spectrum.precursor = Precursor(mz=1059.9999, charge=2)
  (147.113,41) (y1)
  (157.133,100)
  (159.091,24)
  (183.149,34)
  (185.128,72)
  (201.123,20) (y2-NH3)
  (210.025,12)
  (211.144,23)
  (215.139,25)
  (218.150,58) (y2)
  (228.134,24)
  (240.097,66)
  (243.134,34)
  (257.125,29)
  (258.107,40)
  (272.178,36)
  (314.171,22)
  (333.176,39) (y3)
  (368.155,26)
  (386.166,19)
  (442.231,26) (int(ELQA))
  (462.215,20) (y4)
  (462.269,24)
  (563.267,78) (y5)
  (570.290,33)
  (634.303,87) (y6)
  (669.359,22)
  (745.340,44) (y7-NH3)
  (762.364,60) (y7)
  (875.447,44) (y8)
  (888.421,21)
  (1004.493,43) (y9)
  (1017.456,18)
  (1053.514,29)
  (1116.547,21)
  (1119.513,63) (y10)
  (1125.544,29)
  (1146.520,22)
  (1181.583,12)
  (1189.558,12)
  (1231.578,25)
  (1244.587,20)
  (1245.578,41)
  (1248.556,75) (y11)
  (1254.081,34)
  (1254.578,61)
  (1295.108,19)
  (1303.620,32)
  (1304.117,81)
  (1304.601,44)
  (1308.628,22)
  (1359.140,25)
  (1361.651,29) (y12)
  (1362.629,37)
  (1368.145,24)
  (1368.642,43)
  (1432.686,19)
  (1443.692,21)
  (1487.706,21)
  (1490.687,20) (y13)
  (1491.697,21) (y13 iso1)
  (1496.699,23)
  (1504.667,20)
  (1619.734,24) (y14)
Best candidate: R(cit)TQLEELEDELQATEDAK 90%
Mods: citrullination on R1
Elemental formula: C87H143N23O38
Mass error: -5.3 ppm
Share of listed intensity explained: 35%
Protein: Myosin-10 (MYH10, P35580)
Observed mass: 2117.985 Da

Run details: Material from Homo sapiens was analysed. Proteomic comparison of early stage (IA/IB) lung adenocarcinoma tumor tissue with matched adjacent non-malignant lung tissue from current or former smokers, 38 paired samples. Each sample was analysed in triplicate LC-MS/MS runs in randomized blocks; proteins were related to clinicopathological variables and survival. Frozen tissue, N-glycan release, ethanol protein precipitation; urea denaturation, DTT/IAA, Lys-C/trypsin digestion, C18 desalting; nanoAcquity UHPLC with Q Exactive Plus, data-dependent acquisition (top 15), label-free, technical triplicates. Conditions of this sample: material: lung tissue; clinical group: adjacent non-malignant lung tissue; method: nanoLC-MS/MS, Q Exactive Plus, data-dependent, label-free. Fragmented by HCD.